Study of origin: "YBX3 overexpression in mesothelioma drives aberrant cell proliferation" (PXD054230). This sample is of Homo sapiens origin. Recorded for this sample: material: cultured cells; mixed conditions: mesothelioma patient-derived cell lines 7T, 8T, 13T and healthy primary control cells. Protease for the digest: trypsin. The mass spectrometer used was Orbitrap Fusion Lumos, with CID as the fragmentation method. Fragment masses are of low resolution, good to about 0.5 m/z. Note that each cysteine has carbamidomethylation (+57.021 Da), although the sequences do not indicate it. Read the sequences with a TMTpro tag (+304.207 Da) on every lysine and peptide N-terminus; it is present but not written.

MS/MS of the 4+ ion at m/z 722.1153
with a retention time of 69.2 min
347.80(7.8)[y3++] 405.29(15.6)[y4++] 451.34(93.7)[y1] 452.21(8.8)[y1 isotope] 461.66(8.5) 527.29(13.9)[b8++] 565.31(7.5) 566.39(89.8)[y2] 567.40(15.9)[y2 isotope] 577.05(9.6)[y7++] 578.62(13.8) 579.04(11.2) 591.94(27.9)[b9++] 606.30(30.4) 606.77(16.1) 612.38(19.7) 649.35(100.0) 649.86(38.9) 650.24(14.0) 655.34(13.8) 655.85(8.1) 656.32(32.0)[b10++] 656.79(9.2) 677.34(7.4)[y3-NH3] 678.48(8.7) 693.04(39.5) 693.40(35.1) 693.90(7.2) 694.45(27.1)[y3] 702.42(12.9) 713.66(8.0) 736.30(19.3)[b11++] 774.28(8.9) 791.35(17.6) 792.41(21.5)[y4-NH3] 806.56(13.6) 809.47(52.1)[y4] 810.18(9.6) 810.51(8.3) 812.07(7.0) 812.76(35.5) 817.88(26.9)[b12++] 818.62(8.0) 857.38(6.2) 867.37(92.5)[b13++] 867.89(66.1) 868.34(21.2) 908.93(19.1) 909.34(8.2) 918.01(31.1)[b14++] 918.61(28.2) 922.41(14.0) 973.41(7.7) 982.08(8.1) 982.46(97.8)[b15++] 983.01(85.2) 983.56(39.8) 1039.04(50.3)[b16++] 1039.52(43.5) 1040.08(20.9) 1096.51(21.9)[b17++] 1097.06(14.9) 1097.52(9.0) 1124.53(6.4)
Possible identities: {"VHSPSGALEECYVTEIDQDK": 0.99}
Precursor error: -3.1 ppm
From protein: Filamin-A (FLNA, P21333)
Protein positions: 2368-2387
Observed mass: 2884.432 Da
Residues whose order the peaks leave open: V1-L8